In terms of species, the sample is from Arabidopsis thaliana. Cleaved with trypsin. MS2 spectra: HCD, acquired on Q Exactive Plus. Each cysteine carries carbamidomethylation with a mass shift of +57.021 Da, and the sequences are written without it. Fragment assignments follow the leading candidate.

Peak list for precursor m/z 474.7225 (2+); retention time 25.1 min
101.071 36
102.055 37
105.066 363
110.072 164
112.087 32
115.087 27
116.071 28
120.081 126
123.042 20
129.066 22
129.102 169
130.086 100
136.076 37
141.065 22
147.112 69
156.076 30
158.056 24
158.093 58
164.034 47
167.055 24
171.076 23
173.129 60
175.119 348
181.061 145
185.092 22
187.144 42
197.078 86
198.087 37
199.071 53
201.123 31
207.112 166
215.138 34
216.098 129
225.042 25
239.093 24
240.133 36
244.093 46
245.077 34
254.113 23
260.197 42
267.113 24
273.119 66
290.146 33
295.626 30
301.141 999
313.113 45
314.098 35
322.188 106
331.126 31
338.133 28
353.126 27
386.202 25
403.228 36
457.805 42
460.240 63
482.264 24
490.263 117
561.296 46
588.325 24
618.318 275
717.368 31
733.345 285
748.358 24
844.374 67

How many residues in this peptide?
A total of 9 residues.

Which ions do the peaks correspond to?
- y1, 175.119
- y2, 290.146
- y3, 403.228
- y4, 490.263
- y5, 561.296
- y6, 618.318
- y7, 733.345
- b2, 216.098
- b3, 331.126
- y1-NH3, 158.093
- y2-NH3, 273.119
- y3-NH3, 386.202
- y8-NH3, 844.374
- b2-H2O, 198.087
- b2-NH3, 199.071
- b3-H2O, 313.113
- b3-NH3, 314.098
- int(DGA), 244.093
- imm Q, 101.071
- imm R-NH3, 112.087

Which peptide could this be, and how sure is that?
SQDGASIDR
Match confidence: confident